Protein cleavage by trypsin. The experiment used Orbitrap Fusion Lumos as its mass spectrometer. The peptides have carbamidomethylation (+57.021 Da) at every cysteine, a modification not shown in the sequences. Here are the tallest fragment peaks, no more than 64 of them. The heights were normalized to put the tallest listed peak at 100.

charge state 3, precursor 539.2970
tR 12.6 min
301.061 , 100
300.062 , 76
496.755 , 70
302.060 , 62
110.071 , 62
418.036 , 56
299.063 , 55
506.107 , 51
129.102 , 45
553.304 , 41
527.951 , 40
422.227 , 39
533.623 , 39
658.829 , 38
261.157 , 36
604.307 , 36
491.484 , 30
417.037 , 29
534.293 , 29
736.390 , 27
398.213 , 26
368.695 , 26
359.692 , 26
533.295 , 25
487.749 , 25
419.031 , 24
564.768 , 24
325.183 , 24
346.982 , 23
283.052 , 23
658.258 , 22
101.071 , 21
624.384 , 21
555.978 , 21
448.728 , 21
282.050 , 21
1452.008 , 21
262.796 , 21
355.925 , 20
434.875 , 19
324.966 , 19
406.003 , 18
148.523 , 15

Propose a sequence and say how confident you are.
QRHLGGSQQLLHNK
Reliability: 0.99

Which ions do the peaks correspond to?
101.071	a1
110.071	imm(H)
129.102	y1-H2O
261.157	y2
325.183	b6++
359.692	b7-H2O++
368.695	b7++
398.213	y3
422.227	b3
487.749	b9-H2O++
496.755	b9++
533.295	prec-H2O+++
533.623	prec-NH3+++
553.304	b10++
624.384	y5
736.390	b7